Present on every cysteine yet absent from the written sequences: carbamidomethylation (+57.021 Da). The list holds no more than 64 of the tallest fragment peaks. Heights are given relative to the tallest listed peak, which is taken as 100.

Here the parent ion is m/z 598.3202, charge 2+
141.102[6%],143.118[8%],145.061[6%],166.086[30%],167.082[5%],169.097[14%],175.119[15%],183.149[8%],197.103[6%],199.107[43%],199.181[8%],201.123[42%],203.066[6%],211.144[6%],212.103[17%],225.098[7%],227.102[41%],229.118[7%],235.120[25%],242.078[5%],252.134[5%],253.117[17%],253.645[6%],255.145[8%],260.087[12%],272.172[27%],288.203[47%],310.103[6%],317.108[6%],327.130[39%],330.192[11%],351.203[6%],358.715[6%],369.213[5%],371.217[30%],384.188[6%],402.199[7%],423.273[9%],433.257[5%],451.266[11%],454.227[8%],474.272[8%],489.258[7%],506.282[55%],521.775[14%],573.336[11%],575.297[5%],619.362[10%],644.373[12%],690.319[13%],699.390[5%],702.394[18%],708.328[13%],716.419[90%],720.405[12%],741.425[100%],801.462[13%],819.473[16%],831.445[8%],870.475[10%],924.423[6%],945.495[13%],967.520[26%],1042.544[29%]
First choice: DLPEPAVADLR, very strong
PTMs: none | Monoisotopic mass: 1194.6245 Da | Mass error: +1.2 ppm | Cleavages seen: 8 of 10 | Protein's organism: Cupriavidus metallidurans | Observed mass: 1194.626 Da
Marked peaks: 175.119 is y1, 201.123 is a2, 229.118 is b2, 288.203 is y2, 371.217 is y7^2+, 454.227 is PAVAD internal, 474.272 is y4, 573.336 is y5, 644.373 is y6, 741.425 is y7, 870.475 is y8, 967.520 is y9

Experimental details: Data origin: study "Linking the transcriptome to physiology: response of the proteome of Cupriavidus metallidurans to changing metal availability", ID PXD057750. The sample under study is from Cupriavidus metallidurans CH34. Experimental condition: medium: Tris-buffered mineral salt medium with sodium gluconate. Digestion protease: trypsin. The fragmentation method was HCD, and the measurements were made on Orbitrap Exploris 480.